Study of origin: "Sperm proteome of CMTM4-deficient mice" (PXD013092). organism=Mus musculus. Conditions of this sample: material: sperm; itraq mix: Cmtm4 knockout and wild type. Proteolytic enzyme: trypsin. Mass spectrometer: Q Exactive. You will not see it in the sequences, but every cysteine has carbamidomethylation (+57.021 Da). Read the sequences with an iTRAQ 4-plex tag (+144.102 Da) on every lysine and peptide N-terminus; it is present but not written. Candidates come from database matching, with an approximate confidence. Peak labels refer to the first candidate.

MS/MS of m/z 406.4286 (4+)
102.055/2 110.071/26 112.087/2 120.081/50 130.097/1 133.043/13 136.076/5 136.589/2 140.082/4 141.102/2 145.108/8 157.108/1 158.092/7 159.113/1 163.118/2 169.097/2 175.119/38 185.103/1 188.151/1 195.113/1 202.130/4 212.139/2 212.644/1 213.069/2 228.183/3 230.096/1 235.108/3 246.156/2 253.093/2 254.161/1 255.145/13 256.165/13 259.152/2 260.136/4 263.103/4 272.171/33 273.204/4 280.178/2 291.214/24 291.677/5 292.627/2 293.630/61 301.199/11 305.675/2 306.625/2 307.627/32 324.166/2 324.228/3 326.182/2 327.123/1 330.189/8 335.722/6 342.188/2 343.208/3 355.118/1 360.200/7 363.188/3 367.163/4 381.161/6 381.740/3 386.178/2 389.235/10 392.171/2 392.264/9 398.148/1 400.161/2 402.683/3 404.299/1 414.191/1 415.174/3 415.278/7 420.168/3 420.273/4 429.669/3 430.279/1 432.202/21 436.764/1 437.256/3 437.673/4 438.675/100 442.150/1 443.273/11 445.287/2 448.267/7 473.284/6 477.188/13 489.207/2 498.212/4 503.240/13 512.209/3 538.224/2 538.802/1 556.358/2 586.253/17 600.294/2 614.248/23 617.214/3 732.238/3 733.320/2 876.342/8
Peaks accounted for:
175.119	y1 +R
272.171	y2 +P
136.589	y2++
432.202	y3 +C
503.240	y4 +A
600.294	y5 +P
260.136	b1 +D
420.168	b2 +C
477.188	b3 +G
614.248	b4 +H
307.627	b4++
381.161	b5++ +F
876.342	b6 +D
438.675	b6++
512.209	b7++ +F
157.108	y1-H2O
158.092	y1-NH3
254.161	y2-H2O
255.145	y2-NH3
414.191	y3-H2O
415.174	y3-NH3
429.669	b6-H2O++
392.171	a2
586.253	a4
141.102	int. PA-CO
169.097	int. PA
235.108	int. FD-CO
263.103	int. FD
355.118	int. CGH
400.161	int. HFD
110.071	immonium H
112.087	immonium R-NH3
120.081	immonium F
133.043	immonium C(cam)
145.108	tag ion
Potential peptides:
1. DCGHFDFPACPR - very strong
PTMs: only the fixed ones
Monoisotopic mass: 1621.6888 Da
Precursor mass error: -2.1 ppm
Intensity explained: 61%
Bond coverage: 11 of 11
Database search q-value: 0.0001
Protein match: Serine protease inhibitor Kazal-type 2 (Spink2, Q8BMY7)
Location: 37-48
Measured neutral mass: 1621.685 Da
Order not fixed by the main ion series: none